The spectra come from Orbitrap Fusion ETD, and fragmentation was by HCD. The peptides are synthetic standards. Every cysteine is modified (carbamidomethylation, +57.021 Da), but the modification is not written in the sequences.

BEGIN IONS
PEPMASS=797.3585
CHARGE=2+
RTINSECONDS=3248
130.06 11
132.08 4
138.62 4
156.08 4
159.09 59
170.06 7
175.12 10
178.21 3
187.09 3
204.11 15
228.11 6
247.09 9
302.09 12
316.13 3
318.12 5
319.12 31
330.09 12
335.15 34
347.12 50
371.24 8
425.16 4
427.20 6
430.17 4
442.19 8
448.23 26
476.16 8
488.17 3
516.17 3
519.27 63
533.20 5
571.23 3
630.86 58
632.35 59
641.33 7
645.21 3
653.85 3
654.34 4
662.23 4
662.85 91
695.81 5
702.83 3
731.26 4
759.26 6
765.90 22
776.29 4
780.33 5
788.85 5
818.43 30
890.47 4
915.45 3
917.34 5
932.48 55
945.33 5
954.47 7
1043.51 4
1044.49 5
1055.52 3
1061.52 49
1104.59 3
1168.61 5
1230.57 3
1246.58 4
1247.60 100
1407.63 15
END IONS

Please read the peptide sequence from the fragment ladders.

Precursor: m/z 797.3585; charge: 2+; neutral mass: 1592.702 Da.

We read the y series from the C-terminus, starting from water plus a proton (19.018):
y1 175.12: +156.10 = R
y2 335.15: +160.03 = C(+57.02)
y3 448.23: +113.08 = L/I
y4 519.27: +71.04 = A
y5 632.35: +113.08 = L/I
y6 818.43: +186.08 = W
y7 932.48: +114.05 = N
y8 1061.52: +129.04 = E
y9 1247.60: +186.08 = W
y10 1407.63: +160.03 = C(+57.02)
From the last y ion up to MH+: 186.08 = W

b ladder, starting at 1.007 for a proton, read from the N-terminus:
b2 347.12: +346.11 = perhaps C(+57.02) + W (order unknown)
b3 533.20: +186.08 = W
b4 662.23: +129.03 = E
b5 776.29: +114.06 = N

The assignment is WCWENWLAICR, and calculation gives its mass as 1592.702 Da. The masses do not tell L from I, so that choice is not read from the ladders.

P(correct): 99%
Fragment matches:
immonium W: 159.09
y1: 175.12
internal WE: 316.13
y2-NH3: 318.12
a2: 319.12
y2: 335.15
b2: 347.12
internal WEN: 430.17
y3: 448.23
internal CWE: 476.16
y4: 519.27
b3: 533.20
y5: 632.35
b4: 662.23
y10-NH3++: 695.81
b5-NH3: 759.26
b5: 776.29
prec-NH3++: 788.85
y6: 818.43
y7-NH3: 915.45
y7: 932.48
b6-NH3: 945.33
y8-H2O: 1043.51
y8-NH3: 1044.49
y8: 1061.52
y9-NH3: 1230.57
y9: 1247.60
y10: 1407.63